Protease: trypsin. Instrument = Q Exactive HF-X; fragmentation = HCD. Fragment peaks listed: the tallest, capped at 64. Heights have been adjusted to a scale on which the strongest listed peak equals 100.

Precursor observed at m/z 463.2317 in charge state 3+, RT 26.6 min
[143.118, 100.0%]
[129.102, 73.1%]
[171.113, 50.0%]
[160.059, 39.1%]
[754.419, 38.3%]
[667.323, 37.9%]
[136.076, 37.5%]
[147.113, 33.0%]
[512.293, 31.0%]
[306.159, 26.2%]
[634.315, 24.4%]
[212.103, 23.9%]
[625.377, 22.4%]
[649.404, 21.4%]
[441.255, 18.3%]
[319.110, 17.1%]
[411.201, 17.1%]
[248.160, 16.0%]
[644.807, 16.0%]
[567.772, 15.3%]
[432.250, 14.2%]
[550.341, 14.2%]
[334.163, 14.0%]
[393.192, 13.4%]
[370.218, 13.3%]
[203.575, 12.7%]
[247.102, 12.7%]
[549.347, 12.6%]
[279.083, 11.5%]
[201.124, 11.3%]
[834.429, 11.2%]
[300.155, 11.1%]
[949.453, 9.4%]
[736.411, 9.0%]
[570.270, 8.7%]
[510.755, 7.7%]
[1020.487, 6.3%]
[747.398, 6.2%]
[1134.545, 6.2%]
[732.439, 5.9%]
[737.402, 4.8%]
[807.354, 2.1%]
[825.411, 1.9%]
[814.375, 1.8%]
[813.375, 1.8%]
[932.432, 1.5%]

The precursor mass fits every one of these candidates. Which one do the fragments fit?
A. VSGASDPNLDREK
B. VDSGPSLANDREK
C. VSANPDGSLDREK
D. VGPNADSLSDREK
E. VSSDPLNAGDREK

Option: D; peptide: VGPNADSLSDREK.

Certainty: firm
Ion assignments: 129.102 is a2 | 147.113 is y1 | 411.201 is y11 3+ | 432.250 is y3 | 510.755 is y9 2+ | 567.772 is y10 2+ | 634.315 is y5 | 644.807 is y12 2+ | 747.398 is y6 | 834.429 is y7 | 932.432 is y8-NH3 | 949.453 is y8 | 1020.487 is y9 | 1134.545 is y10